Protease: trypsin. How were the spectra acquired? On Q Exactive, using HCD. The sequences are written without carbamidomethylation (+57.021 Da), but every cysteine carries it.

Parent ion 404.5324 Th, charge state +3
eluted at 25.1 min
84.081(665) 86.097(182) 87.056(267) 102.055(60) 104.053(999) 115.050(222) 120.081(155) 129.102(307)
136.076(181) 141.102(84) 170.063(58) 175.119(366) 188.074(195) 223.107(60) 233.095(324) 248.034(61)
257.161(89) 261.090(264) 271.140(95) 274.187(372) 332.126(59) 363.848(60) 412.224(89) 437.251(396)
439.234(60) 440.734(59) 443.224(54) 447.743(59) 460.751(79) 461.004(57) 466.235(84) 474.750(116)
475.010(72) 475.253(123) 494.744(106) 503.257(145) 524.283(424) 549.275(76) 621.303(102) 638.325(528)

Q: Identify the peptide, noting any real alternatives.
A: MEAK(+114.04)NSYVR (confidence 99%)

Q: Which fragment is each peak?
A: 104.053 imm. M, 638.325 y5, 524.283 y4, 437.251 y3, 274.187 y2, 175.119 y1, 233.095 a2, 87.056 imm. N, 261.090 b2, 136.076 imm. Y, 621.303 y5-NH3, 257.161 y2-NH3, 102.055 imm. E, 440.734 y6²⁺, 332.126 b3, 443.224 int(EAK(+114.04))

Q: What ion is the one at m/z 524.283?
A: The peak at m/z 524.283 is the ion y4, which here means the last 4 residues (SYVR), charge 1+.

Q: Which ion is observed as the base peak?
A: The identity of the m/z 104.053 peak is imm. M: the immonium ion of methionine.

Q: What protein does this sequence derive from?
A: TNF receptor-associated factor 2 (Traf2, P39429), residues 478 to 486.